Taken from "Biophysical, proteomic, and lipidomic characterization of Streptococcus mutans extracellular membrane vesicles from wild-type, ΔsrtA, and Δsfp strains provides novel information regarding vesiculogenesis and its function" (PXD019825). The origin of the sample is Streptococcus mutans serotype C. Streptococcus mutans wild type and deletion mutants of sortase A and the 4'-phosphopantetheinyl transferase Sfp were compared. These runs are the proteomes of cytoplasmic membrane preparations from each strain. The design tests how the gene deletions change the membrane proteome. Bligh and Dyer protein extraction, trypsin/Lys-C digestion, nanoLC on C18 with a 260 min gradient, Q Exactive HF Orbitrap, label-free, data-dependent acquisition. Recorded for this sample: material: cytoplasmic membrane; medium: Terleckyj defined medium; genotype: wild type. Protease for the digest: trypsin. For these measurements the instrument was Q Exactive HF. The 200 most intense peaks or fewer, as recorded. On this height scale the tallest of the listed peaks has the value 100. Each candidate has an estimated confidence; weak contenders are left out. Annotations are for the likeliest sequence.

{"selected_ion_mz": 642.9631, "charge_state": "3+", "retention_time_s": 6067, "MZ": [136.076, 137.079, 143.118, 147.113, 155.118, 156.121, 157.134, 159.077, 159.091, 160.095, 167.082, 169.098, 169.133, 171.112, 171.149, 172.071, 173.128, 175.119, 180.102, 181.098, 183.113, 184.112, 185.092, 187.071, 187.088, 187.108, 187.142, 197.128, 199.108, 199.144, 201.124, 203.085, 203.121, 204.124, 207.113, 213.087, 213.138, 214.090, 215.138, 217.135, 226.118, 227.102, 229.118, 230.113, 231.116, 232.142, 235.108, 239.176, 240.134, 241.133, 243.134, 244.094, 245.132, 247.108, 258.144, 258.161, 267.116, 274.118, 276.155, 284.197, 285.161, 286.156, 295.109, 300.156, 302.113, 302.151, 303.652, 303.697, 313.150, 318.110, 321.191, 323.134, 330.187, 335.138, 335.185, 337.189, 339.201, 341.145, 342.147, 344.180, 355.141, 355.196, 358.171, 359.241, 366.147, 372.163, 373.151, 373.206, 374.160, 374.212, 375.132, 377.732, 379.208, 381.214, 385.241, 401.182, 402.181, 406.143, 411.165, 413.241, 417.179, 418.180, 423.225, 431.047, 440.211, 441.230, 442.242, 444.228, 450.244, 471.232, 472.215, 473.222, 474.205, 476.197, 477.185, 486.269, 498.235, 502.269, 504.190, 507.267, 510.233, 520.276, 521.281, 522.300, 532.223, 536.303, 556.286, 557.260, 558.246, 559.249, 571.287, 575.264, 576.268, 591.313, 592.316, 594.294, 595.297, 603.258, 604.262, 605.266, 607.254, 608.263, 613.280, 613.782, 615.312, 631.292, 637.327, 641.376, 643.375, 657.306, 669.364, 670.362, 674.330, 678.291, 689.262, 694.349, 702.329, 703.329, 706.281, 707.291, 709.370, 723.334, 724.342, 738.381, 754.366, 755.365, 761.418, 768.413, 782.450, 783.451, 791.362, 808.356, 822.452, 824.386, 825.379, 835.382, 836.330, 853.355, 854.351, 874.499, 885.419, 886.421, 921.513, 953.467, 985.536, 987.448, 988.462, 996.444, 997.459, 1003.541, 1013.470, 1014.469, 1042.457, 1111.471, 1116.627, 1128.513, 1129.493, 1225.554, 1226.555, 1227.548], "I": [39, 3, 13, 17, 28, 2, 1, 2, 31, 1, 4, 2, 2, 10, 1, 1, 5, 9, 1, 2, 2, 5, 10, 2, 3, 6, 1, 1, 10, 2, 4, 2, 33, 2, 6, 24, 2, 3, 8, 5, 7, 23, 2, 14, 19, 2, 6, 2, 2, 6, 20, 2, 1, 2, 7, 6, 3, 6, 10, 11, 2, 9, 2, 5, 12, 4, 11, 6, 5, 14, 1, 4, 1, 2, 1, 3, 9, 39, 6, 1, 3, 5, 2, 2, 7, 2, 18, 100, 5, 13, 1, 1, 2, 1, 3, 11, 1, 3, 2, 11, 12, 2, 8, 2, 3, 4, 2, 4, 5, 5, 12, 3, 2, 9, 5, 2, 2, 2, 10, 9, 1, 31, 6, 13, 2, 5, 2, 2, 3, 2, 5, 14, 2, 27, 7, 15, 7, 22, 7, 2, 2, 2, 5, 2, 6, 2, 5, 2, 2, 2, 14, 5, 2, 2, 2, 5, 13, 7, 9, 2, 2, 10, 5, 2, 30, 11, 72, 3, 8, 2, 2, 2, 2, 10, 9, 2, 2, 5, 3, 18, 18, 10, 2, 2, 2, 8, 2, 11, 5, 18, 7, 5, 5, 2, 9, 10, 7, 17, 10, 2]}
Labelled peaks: 147.113 y1; 276.155 y2; 373.206 y3; 187.108 y3++; 520.276 y4; 591.313 y5; 754.366 y6; 885.419 y7; 1013.470 y8; 1128.513 y9; 1225.554 y10; 613.280 y10++; 231.116 b2; 302.151 b3; 417.179 b4; 603.258 b5; 702.329 b6; 1042.457 b9; 258.144 y2-H2O; 355.196 y3-H2O; 502.269 y4-H2O; 996.444 y8-NH3; 498.235 y8-H2O++; 1111.471 y9-NH3; 203.121 a2; 575.264 a5; 674.330 a6; 1014.469 a9; 318.110 int(MAD); 341.145 int(PDQ); 366.147 int(MYA); 373.151 int(ADW); 375.132 int(DQM); 401.182 int(DWV); 440.211 int(VPDQ); 472.215 int(ADWV); 504.190 int(MADW); 706.281 int(PDQMYA); 136.076 imm. Y; 159.091 imm. W; 137.079 imm. Y isotope; 160.095 imm. W isotope; 204.124 a2 isotope; 342.147 int(PDQ) isotope; 374.212 y3 isotope; 418.180 b4 isotope; 473.222 int(ADWV) isotope; 521.281 y4 isotope; 576.268 a5 isotope; 592.316 y5 isotope; 604.262 b5 isotope; 605.266 b5 2nd isotope; 613.782 y10++ isotope; 703.329 b6 isotope; 755.365 y6 isotope; 886.421 y7 isotope; 1226.555 y10 isotope; 1227.548 y10 2nd isotope
Putative IDs:
1. VMADWVPDQMYAFPEK [99%]
Chemical formula: C89H127N19O25S2
Monoisotopic mass: 1925.8692 Da
Mass error: -0.9 ppm
Intensity explained: 48%
Bonds covered: 14 of 15
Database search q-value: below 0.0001
Source protein: Glucosyltransferase-I (gtfB, P08987)
Residues: 926-941
Organism: Streptococcus mutans
Measured neutral mass: 1925.867 Da
Order not fixed by the main ion series: V1-M2
Probably co-isolated: GNPTLEVEVYTESGAFGR, 3+, precursor 642.64. Ions: 172.071 b2; 175.119 y1; 232.142 y2; 379.208 y3; 450.244 y4; 507.267 y5; 824.386 y8; 987.448 y9